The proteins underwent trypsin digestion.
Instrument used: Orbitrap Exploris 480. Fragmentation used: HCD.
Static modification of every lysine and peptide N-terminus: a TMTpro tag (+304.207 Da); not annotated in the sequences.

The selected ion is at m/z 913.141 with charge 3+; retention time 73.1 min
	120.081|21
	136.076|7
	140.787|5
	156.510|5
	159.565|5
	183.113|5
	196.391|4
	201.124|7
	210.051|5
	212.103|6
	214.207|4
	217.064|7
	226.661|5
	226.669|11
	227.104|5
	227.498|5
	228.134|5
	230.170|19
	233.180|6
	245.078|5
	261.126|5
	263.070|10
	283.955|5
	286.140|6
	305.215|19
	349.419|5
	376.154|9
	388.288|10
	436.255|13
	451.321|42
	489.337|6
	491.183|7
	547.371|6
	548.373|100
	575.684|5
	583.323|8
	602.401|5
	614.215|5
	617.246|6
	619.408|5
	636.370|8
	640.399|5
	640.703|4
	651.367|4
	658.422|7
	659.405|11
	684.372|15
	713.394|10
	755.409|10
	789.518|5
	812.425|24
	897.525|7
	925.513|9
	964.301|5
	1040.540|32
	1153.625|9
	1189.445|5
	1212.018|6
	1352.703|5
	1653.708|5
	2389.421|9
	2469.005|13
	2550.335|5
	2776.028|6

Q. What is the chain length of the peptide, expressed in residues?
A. Residue count: 19.

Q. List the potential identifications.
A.
1. MFTAGIDLM[Oxidation]DM[Oxidation]ASDILQPK: 0.99

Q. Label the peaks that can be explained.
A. immonium F = 120.081, internal-LM[Oxidation] = 261.126, internal-M[Oxidation]D = 263.070, internal-GID = 286.140, tag ion = 305.215, internal-DLM[Oxidation] = 376.154, b(1) = 436.255, y(1) = 451.321, internal-DLM[Oxidation]D = 491.183, y(2) = 548.373, b(2) = 583.323, y(3)-H2O = 658.422, y(3)-NH3 = 659.405, b(3) = 684.372, b(4) = 755.409, y(4) = 789.518, b(5) = 812.425, a(6) = 897.525, b(6) = 925.513, b(7) = 1040.540, b(8) = 1153.625

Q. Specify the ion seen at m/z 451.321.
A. m/z 451.321: y(1), the last residue (K), charge 1+.

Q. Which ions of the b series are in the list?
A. b1, b2, b3, b4, b5, b6, b7 and b8.

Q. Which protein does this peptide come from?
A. Delta(3,5)-Delta(2,4)-dienoyl-CoA isomerase, mitochondrial (ECH1, Q13011), residues 113 to 131.